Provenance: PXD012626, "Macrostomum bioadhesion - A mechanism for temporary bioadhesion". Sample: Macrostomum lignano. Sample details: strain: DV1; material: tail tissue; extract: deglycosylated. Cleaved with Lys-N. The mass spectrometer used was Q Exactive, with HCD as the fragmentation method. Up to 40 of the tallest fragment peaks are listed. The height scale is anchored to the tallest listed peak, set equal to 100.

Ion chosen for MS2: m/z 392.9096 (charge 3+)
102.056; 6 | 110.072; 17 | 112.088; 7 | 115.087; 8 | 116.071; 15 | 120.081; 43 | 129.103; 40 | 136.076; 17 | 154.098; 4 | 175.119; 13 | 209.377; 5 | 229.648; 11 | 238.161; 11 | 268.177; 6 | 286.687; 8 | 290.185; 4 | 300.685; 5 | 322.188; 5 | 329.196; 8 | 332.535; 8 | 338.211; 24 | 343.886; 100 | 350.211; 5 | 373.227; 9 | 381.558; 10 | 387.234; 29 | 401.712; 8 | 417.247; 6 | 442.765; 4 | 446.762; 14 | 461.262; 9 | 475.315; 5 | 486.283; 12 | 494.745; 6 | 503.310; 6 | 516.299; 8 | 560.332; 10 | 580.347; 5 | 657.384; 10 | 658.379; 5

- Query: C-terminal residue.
  Phenylalanine, i.e. F.

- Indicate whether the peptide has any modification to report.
  No.

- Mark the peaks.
  - 322.188: y2 +RF
- 446.762: y7^2
- 350.211: y8^3 +R
- 503.310: b4
- 300.685: b5^2 +P
- 461.262: y3-NH3
- 560.332: y4-NH3
- 657.384: y5-NH3
- 329.196: y5-NH3^2
- 516.299: y8-NH3^2
- 268.177: b2-NH3
- 486.283: b4-NH3
- 475.315: a4
- 387.234: p-NH3^3
- 112.088: Imm-R-NH3
- 120.081: Imm-F

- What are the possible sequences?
  KRAFPVRRF (prob. 99%)